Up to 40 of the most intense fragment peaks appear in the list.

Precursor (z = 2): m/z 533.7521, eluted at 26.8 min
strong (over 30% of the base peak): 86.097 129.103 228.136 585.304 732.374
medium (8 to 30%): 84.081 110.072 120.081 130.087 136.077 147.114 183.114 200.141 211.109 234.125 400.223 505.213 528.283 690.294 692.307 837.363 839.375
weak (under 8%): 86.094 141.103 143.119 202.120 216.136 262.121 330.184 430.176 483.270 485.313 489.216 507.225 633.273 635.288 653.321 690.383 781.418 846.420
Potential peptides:
  INFGGAP[+15.9949]SC[+57.0215]K (confidence 0.75)
Annotation: y1 (147.114), y4 (507.225), y6 (635.288), y7 (692.307), y8 (839.375), b2 (228.136), y1-H2O (129.103), y1-NH3 (130.087), y4-H2O (489.216), b2-NH3 (211.109), a2 (200.141), internal-NF-CO (234.125), internal-NF (262.121), K-NH3 immonium (84.081), L/I immonium (86.097), F immonium (120.081)

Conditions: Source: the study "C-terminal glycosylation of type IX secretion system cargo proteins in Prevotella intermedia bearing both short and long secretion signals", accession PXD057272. Organism(s): Prevotella intermedia ATCC 25611 = DSM 20706. The peptides result from digestion with trypsin. Analysis was carried out on Orbitrap Fusion Lumos.